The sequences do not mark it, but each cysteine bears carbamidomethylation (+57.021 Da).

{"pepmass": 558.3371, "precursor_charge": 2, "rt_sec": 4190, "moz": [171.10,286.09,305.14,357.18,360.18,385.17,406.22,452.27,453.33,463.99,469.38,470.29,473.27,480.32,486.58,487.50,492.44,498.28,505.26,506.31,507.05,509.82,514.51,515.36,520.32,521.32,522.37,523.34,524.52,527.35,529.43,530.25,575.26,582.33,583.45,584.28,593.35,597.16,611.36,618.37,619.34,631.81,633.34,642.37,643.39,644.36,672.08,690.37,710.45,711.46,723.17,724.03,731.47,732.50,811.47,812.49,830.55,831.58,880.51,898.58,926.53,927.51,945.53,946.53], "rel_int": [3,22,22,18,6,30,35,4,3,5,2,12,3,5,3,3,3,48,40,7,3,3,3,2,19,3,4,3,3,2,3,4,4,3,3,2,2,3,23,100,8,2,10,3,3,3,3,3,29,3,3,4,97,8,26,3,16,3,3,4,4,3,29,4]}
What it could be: {"GLDVIIVTSAK": 0.99}
Modifications: none
Molecular formula: C50H90N12O16
Error: -0.1 ppm
Explained intensity: 81%
Cleavages seen: 8 of 10
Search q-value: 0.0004
From protein: Large ribosomal subunit protein uL5 (rplE, Q601K2)
Position in protein: 151-161
Taxon: Mesomycoplasma hyopneumoniae
Neutral mass: 1114.660 Da
Order not shown by the fragments: G1-L2, A10-K11
Matched peaks: 618.37 = y6, 731.47 = y7, 498.28 = b5, 505.26 = y5, 406.22 = y4, 385.17 = b4, 710.45 = b7, 945.53 = y9, 811.47 = b8, 611.36 = b6, 286.09 = b3, 305.14 = y3, 357.18 = a4, 830.55 = y8, 470.29 = a5, 732.50 = y7 13C, 619.34 = y6 13C, 506.31 = y5 13C, 480.32 = b5-H2O, 946.53 = y9 13C, 898.58 = b9, 473.27 = y9++, 171.10 = b2, 880.51 = b9-H2O, 831.58 = y8 13C, 711.46 = b7 13C, 593.35 = b6-H2O

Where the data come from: Organisms in this study: Mesomycoplasma hyopneumoniae 232 and Mycoplasma feriruminatoris. Sample conditions: strain: 232; material: cells; medium: Hayflick medium without glucose with 0.5% sodium pyruvate; time: 48 h growth. Digested with trypsin. The instrument was LTQ Orbitrap Velos, and the fragmentation method was CID. Fragment m/z values are accurate only to about 0.5.